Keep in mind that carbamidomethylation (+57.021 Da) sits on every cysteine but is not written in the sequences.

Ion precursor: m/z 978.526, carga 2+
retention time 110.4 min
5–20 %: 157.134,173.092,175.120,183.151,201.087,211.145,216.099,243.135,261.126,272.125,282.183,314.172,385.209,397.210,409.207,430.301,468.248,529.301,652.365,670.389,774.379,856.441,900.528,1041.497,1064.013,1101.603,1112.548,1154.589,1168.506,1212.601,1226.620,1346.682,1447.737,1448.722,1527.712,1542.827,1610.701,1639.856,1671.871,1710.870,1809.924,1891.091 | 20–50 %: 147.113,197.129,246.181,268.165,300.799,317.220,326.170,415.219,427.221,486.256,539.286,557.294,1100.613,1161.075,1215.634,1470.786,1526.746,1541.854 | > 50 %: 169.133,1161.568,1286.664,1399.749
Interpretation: ATLEAAIADAEQRGELAVK (0.99)
Modified residues: none; Formula: C83H142N24O30; Calculated monoisotopic mass: 1955.0324 Da; Order taken from the database: A1-T2, L3-E4, A10-E11, Q12-E15
Annotated peaks:
| m/z | ion |
|---|---|
| 147.113 | y1 |
| 173.092 | b2 |
| 201.087 | internal EA |
| 243.135 | internal LE |
| 246.181 | y2 |
| 268.165 | b3-H2O |
| 272.125 | internal EAA |
| 314.172 | internal LEA |
| 317.220 | y3 |
| 385.209 | internal LEAA |
| 397.210 | b4-H2O |
| 415.219 | b4 |
| 430.301 | y4 |
| 468.248 | b5-H2O |
| 486.256 | b5 |
| 529.301 | a6 |
| 539.286 | b6-H2O |
| 557.294 | b6 |
| 652.365 | b7-H2O |
| 856.441 | b9 |
| 900.528 | y8 |
| 1100.613 | y10 |
| 1215.634 | y11 |
| 1286.664 | y12 |
| 1399.749 | y13 |
| 1470.786 | y14 |
| 1526.746 | b15 |
| 1710.870 | b17 |
| 1809.924 | b18 |

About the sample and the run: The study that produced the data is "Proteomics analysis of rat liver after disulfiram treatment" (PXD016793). The origin of the sample is Rattus norvegicus. The proteins were cleaved with trypsin. Instrument: Q Exactive (fragmentation by HCD).